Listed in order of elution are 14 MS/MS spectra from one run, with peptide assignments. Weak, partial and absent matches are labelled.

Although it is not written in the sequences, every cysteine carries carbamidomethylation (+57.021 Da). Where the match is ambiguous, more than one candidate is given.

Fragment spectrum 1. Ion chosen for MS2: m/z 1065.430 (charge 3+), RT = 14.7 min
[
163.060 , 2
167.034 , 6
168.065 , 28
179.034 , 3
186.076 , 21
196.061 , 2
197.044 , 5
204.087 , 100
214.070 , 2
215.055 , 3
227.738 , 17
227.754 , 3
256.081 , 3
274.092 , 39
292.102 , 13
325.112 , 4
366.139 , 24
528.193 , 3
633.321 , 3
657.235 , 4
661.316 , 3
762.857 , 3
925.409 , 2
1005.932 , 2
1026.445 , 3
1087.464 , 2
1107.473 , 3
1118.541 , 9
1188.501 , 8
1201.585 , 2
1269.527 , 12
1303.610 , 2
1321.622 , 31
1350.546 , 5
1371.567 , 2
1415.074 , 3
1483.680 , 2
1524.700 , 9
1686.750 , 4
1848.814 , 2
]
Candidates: no peptide assigned

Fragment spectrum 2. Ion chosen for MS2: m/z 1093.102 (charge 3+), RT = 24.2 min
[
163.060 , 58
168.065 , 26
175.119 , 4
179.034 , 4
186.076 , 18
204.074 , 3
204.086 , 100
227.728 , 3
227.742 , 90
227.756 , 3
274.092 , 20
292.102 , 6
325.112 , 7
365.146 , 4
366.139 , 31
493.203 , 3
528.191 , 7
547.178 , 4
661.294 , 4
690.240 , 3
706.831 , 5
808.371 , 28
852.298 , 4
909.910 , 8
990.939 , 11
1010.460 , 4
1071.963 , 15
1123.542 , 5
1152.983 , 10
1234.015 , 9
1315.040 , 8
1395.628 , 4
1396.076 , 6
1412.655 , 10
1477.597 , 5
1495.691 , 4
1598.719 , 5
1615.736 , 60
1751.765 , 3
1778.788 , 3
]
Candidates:
  NSYQLCSNGTLR, glycosylated (about 1865 Da of glycan, composition uncertain): fairly confident
Peak identities:
168.065  HexNAc-2H2O
175.119  y1
186.076  HexNAc-H2O
204.086  HexNAc
365.146  b3
366.139  HexHexNAc
493.203  b4
528.191  Hex2HexNAc
706.831  Y0(2+)
808.371  Y1(2+)
909.910  Y2(2+)
990.939  Y3(2+)
1071.963  Y4(2+)
1152.983  Y5(2+)
1412.655  Y0
1615.736  Y1

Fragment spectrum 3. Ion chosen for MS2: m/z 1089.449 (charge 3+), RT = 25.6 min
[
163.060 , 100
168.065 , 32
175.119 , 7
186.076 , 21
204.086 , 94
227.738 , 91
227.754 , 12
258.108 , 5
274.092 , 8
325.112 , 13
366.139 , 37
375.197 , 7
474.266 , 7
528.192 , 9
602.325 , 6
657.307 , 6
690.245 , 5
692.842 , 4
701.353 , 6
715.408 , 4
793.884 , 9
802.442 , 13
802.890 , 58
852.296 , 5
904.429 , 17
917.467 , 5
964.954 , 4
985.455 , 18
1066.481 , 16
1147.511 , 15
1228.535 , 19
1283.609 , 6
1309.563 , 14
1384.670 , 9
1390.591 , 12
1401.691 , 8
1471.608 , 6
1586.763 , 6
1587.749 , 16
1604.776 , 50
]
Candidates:
  QELNDSLQVAER with an N-glycan of about 1865 Da, composition not settled: fairly confident
Peak identities:
168.065  HexNAc-2H2O
175.119  y1
186.076  HexNAc-H2O
204.086  HexNAc
258.108  b2
366.139  HexHexNAc
375.197  y3
474.266  y4
528.192  Hex2HexNAc
602.325  y5
657.307  Y3(3+)
701.353  Y0(2+)
715.408  y6
802.442  y7
802.890  Y1(2+)
904.429  Y2(2+)
917.467  y8
985.455  Y3(2+)
1066.481  Y4(2+)
1147.511  Y5(2+)
1401.691  Y0
1604.776  Y1

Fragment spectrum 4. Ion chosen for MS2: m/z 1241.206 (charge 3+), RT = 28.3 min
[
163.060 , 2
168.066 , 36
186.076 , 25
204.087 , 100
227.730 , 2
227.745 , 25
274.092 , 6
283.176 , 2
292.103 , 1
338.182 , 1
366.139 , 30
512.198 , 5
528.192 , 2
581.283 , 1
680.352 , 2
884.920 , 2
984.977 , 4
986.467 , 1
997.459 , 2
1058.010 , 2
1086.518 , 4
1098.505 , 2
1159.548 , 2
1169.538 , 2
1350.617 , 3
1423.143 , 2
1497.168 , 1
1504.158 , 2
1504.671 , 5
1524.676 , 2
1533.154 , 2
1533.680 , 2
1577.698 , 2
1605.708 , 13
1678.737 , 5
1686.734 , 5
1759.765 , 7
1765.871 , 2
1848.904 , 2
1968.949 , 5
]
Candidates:
  ISPGKNATGMEVGWYR, glycosylated (about 1956 Da of glycan, composition uncertain): fairly confident
Peak identities:
168.066  HexNAc-2H2O
186.076  HexNAc-H2O
204.087  HexNAc
283.176  int. PGK
338.182  y2
366.139  HexHexNAc
512.198  HexHexNAcFuc
528.192  Hex2HexNAc
581.283  y4
680.352  y5
984.977  Y1(2+)
997.459  y8
1058.010  Y1+Fuc(2+)
1086.518  b11
1098.505  y9
1159.548  Y2+Fuc(2+)
1169.538  y10
1765.871  Y0
1968.949  Y1

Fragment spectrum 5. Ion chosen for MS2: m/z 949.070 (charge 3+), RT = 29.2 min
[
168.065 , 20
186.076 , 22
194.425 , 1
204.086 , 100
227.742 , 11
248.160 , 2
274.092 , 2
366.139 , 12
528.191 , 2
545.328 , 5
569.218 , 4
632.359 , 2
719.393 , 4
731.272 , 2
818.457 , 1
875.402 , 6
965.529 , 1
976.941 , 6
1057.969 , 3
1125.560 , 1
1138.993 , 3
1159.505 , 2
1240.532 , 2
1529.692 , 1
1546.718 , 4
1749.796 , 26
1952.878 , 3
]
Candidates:
  GN[Glycan:HexNAc4Hex3]YSCFVSSPSITK: fairly confident
Peak identities:
168.065  HexNAc-2H2O
186.076  HexNAc-H2O
204.086  HexNAc
248.160  y2
366.139  HexHexNAc
528.191  Hex2HexNAc
545.328  y5
632.359  y6
719.393  y7
818.457  y8
875.402  Y1(2+)
965.529  y9
976.941  Y2(2+)
1057.969  Y3(2+)
1125.560  y10
1138.993  Y4(2+)
1546.718  Y0
1749.796  Y1
1952.878  Y2

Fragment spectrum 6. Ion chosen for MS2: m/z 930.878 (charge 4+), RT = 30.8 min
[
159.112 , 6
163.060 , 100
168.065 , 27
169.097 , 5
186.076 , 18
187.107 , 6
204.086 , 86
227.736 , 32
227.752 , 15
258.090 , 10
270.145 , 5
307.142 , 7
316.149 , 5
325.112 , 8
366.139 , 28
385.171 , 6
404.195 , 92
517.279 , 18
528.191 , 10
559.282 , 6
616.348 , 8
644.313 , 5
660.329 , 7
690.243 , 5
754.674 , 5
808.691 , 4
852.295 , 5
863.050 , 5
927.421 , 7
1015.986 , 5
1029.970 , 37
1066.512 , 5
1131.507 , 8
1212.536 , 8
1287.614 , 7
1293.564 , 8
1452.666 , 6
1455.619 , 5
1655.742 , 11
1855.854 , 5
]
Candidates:
  SVEFTSCN[Glycan:HexNAc2Hex9]DTVVIPCK: fairly confident
Peak identities:
159.112  a2
168.065  HexNAc-2H2O
169.097  b2-H2O
186.076  HexNAc-H2O
187.107  b2
204.086  HexNAc
258.090  int. PC
307.142  y2
316.149  b3
366.139  HexHexNAc
404.195  y3
517.279  y4
528.191  Hex2HexNAc
616.348  y5
754.674  Y2(3+)
808.691  Y3(3+)
1029.970  Y1(2+)
1131.507  Y2(2+)
1212.536  Y3(2+)
1293.564  Y4(2+)
1452.666  b13
1855.854  Y0

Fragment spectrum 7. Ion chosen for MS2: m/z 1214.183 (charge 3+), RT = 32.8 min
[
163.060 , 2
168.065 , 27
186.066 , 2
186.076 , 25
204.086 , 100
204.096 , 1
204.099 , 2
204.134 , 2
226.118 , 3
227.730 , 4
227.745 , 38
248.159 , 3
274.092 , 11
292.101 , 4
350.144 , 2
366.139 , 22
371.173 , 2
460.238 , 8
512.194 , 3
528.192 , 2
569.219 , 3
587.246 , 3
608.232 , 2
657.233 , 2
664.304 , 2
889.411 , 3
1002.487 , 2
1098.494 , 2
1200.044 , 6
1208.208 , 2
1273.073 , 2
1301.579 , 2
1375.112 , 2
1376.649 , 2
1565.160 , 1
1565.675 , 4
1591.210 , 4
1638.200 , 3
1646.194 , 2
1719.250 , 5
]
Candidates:
  CPLTDPQVSNYSLIECDGK carrying about 1445 Da of N-glycan of unsettled composition: fairly confident
Peak identities:
168.065  HexNAc-2H2O
186.076  HexNAc-H2O
204.086  HexNAc
204.134  y2
226.118  int. PQ
366.139  HexHexNAc
371.173  b3
512.194  HexHexNAcFuc
528.192  Hex2HexNAc
587.246  b5
608.232  y5
1098.494  Y0(2+)
1200.044  Y1(2+)
1273.073  Y1+Fuc(2+)
1301.579  Y2(2+)

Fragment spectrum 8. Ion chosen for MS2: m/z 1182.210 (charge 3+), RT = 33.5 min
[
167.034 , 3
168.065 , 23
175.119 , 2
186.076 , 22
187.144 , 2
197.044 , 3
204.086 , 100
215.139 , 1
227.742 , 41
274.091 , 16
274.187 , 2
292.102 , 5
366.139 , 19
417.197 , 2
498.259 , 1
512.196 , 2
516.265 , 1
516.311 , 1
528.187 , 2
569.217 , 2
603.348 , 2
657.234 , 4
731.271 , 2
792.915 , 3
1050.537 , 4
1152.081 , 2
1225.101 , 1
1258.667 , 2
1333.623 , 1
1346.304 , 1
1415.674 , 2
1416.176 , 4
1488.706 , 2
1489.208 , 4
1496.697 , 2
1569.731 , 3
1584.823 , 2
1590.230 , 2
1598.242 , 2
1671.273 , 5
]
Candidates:
  TLSDVPSAAPQNLSLEVR, glycosylated (about 1648 Da of glycan, composition uncertain): fairly confident
Peak identities:
168.065  HexNAc-2H2O
175.119  y1
186.076  HexNAc-H2O
187.144  a2
204.086  HexNAc
215.139  b2
274.187  y2
366.139  HexHexNAc
417.197  b4
498.259  b5-H2O
512.196  HexHexNAcFuc
516.265  b5
516.311  y4
528.187  Hex2HexNAc
603.348  y5
1050.537  Y1(2+)
1152.081  Y2(2+)
1225.101  Y2+Fuc(2+)

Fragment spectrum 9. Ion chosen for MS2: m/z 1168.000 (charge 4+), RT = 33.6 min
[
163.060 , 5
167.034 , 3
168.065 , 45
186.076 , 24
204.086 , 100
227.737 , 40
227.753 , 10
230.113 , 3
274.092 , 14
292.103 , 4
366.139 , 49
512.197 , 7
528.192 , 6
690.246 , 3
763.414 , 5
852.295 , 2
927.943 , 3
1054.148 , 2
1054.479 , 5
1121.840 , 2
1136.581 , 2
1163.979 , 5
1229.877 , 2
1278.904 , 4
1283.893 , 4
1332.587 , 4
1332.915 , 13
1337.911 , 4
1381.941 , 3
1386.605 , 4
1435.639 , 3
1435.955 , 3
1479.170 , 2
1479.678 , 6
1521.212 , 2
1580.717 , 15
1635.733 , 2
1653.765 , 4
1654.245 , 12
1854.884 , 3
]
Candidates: no confident match

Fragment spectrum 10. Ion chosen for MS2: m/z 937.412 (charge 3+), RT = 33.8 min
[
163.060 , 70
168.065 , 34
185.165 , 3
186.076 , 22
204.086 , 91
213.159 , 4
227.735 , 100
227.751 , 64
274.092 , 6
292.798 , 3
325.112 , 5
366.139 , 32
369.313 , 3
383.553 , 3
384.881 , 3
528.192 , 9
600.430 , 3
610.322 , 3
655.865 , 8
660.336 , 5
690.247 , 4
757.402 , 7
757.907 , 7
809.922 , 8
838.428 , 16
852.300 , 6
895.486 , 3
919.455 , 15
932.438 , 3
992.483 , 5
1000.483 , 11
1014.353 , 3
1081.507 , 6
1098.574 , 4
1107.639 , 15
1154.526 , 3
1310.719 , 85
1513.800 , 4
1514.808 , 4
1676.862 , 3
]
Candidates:
  VLTLAN[Glycan:HexNAc2Hex8]FTTK: fairly confident
Peak identities:
168.065  HexNAc-2H2O
185.165  a2
186.076  HexNAc-H2O
204.086  HexNAc
213.159  b2
366.139  HexHexNAc
528.192  Hex2HexNAc
610.322  y5
655.865  Y1(2+)
757.402  Y2(2+)
757.907  Y2(2+)+i
838.428  Y3(2+)
895.486  y8
919.455  Y4(2+)
1000.483  Y5(2+)
1107.639  Y0
1310.719  Y1
1513.800  Y2
1514.808  Y2+i

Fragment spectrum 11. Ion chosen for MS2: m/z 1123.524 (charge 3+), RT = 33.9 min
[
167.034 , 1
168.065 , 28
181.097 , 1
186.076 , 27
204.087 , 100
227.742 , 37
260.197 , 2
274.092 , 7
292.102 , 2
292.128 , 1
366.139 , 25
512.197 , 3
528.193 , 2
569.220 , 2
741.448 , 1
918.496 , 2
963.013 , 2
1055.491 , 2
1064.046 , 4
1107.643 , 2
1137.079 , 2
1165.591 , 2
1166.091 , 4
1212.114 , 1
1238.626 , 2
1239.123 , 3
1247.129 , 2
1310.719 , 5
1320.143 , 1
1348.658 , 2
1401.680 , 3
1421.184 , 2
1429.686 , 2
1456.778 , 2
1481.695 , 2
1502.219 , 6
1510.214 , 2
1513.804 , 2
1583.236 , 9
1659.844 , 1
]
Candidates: unknown

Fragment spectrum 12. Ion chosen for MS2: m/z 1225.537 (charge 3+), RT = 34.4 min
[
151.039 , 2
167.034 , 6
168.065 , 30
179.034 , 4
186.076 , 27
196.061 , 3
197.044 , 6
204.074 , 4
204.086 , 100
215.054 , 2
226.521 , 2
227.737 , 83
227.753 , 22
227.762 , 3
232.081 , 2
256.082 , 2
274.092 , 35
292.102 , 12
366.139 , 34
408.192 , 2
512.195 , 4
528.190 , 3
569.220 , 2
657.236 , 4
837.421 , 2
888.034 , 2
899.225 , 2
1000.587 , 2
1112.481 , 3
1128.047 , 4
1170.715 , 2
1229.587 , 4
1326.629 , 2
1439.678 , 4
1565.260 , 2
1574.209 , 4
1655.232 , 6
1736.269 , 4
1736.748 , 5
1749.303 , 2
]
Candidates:
  AQNVSILTLCDATTGVCTK carrying about 1623 Da of N-glycan of unsettled composition: fairly confident
Peak identities:
168.065  HexNAc-2H2O
186.076  HexNAc-H2O
204.086  HexNAc
366.139  HexHexNAc
408.192  y3
528.190  Hex2HexNAc
837.421  y8
1112.481  y10
1128.047  Y1(2+)
1229.587  Y2(2+)
1326.629  y12
1439.678  y13

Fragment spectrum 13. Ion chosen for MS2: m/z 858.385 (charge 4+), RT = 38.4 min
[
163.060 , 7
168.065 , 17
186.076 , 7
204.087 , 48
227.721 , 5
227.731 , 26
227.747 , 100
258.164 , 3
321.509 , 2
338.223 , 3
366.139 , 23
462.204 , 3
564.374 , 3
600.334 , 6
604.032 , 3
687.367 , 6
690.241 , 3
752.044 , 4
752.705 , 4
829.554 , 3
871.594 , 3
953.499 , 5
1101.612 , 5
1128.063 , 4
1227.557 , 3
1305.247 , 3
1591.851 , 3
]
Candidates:
  NCTLLLSTLSPELGGK plus an N-glycan near 1728 Da; its composition is open: fairly confident
Peak identities:
168.065  HexNAc-2H2O
186.076  HexNAc-H2O
204.087  HexNAc
366.139  HexHexNAc
600.334  y6
687.367  y7
953.499  Y1(2+)
1101.612  y11
1128.063  Y2+Fuc(2+)

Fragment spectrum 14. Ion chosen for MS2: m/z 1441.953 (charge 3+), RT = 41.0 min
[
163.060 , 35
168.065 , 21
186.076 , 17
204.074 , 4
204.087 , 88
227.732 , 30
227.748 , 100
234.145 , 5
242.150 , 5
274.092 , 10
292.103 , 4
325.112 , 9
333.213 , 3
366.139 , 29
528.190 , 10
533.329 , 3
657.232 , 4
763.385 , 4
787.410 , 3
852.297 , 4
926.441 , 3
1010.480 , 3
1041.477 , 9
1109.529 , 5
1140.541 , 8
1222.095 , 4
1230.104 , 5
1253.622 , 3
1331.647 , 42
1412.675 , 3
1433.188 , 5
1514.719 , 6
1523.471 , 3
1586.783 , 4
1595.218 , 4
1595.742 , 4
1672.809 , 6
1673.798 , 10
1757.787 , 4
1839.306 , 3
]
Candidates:
  IQFGGANVSGFQIVDYDDSLVSK, glycosylated (about 1865 Da of glycan, composition uncertain): fairly confident
Peak identities:
168.065  HexNAc-2H2O
186.076  HexNAc-H2O
204.087  HexNAc
234.145  y2
242.150  b2
333.213  y3
366.139  HexHexNAc
528.190  Hex2HexNAc
533.329  y5
763.385  y7
787.410  b8
926.441  y8
1041.477  y9
1109.529  y21(2+)
1140.541  y10
1230.104  Y0(2+)
1253.622  y11
1331.647  Y1(2+)
1433.188  Y2(2+)
1672.809  y15

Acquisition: Digest: trypsin. Fragmented using HCD.